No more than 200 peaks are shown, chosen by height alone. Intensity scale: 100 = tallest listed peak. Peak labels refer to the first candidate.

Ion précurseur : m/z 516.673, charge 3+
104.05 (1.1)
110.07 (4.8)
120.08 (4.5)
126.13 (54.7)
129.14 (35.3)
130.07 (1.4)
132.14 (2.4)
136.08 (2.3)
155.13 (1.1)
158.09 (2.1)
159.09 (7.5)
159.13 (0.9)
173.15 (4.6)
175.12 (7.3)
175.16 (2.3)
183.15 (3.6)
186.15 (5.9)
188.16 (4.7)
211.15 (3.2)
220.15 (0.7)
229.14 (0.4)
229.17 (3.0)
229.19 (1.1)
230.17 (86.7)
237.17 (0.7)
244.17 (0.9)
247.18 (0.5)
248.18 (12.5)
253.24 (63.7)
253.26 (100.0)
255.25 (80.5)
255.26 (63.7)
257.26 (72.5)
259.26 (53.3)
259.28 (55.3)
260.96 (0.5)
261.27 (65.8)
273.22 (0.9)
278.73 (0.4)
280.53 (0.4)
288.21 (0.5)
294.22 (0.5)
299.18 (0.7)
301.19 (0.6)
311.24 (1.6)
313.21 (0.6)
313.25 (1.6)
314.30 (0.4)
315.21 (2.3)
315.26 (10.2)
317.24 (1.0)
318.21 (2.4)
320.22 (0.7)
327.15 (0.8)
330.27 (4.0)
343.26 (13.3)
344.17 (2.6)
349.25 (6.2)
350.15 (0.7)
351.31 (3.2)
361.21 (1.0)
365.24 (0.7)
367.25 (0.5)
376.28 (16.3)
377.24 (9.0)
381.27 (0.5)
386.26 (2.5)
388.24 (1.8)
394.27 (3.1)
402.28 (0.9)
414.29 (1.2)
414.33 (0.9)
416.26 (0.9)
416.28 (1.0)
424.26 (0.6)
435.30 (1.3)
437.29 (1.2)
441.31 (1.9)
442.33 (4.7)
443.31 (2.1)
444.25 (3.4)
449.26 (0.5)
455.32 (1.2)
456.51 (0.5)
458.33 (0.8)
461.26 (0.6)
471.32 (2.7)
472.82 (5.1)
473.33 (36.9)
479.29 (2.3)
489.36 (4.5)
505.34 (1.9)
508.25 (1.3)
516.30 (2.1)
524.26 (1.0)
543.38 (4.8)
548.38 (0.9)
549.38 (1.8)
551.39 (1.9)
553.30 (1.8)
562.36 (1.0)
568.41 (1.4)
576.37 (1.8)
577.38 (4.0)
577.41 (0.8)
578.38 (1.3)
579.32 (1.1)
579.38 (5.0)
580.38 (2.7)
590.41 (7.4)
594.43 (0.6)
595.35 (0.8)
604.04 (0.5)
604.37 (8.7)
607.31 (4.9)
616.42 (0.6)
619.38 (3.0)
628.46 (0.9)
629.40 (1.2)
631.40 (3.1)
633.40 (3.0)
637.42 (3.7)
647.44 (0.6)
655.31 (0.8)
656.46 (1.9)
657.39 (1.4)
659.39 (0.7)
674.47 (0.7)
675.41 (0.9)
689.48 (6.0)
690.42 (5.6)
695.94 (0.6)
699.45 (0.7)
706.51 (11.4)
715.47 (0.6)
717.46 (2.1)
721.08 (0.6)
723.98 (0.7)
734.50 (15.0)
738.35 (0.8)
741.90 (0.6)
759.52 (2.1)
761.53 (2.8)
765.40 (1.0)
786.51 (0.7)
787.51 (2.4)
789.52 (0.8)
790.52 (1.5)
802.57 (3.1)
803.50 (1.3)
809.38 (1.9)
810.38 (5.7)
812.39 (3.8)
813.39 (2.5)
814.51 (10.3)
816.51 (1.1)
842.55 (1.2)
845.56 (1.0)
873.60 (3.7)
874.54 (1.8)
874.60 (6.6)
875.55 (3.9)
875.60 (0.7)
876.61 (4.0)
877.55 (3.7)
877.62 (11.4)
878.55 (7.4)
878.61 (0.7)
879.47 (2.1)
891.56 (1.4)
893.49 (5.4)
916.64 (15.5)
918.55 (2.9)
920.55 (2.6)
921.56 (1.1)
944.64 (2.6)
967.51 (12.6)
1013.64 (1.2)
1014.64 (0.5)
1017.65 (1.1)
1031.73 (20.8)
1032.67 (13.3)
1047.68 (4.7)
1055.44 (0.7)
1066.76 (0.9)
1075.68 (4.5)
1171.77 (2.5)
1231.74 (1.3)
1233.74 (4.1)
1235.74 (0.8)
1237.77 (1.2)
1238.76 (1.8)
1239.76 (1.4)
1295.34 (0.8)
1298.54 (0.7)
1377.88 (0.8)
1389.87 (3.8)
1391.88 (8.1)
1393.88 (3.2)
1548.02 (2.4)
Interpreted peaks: intact tag = 230.17; reporter = 126.13; y2+ = 473.33; reporter = 129.14; y1+ = 376.28; a4+ = 916.64; b2+ = 734.50; a2+ = 706.51; y5+ = 814.51; b1+ = 377.24; y3+ = 604.37; a1+ = 349.25; b4++ = 472.82; a5+ = 1047.68; b5+ = 1075.68; immonium F = 120.08; b4+ = 944.64; y6+ = 1171.77; y4+ = 717.46; y2-H2O+ = 455.32; immonium M = 104.05; b3++ = 416.28; y2++ = 237.17; y4-H2O+ = 699.45
Proposed sequence: (tmt)-FK(tmt)PLMPK(tmt)
Conf.: 0.90
Also possible: none
Formula: C66[13C]12H129N12[15N]3O14S
Matched intensity: 26%
Bonds covered: 6 of 6
Measured neutral mass: 1546.997 Da
Order taken from the database: none

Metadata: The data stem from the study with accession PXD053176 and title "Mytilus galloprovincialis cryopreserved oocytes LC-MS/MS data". The biological material was derived from Mytilus galloprovincialis. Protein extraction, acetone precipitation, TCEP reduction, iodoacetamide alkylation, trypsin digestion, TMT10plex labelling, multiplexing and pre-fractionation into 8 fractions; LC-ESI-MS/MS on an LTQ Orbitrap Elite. Conditions of this sample: material: oocytes; multiplexed conditions: seawater control, DMSO 1.5 M, ethylene glycol 1.5 M, each cryoprotectant with flash freezing or monitored slow freezing; fraction: 8. Digest: trypsin. Note that the instrument was LTQ Orbitrap Elite.